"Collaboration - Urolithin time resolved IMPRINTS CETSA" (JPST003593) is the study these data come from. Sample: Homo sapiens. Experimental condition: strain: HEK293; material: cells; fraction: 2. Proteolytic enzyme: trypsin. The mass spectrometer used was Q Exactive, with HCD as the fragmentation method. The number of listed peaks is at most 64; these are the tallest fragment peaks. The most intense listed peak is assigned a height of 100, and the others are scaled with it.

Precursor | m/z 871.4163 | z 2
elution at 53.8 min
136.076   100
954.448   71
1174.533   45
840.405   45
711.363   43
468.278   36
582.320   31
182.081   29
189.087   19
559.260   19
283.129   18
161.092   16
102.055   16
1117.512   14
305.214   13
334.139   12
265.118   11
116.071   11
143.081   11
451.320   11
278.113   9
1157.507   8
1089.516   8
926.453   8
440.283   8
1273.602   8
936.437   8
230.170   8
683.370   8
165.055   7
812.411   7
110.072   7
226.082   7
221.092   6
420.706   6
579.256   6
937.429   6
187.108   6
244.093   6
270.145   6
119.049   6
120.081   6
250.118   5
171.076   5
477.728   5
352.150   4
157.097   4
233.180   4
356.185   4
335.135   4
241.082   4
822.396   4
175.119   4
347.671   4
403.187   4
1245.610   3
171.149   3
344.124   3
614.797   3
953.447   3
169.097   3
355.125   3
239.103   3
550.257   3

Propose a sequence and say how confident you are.
* [+304.2071]-YNEENYGVVSTY (very high)

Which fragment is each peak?
E immonium 102.055; Y immonium 136.076; int GV 157.097; int ST-CO 161.092; int VS-H2O 169.097; int ST-H2O 171.076; y1 182.081; int VS 187.108; int ST 189.087; int YG 221.092; int NE-H2O 226.082; int NE 244.093; int NY-CO 250.118; y2-H2O 265.118; int NY 278.113; y2 283.129; cleaved tag 305.214; int NYG 335.135; y3-H2O 352.150; a1 440.283; b1 468.278; b2 582.320; a3 683.370; b3 711.363; a4 812.411; b4-H2O 822.396; b4 840.405; a5 926.453; b5-H2O 936.437; b5-NH3 937.429; b5 954.448; a6 1089.516; b6 1117.512; b7-NH3 1157.507; b7 1174.533; a8 1245.610; b8 1273.602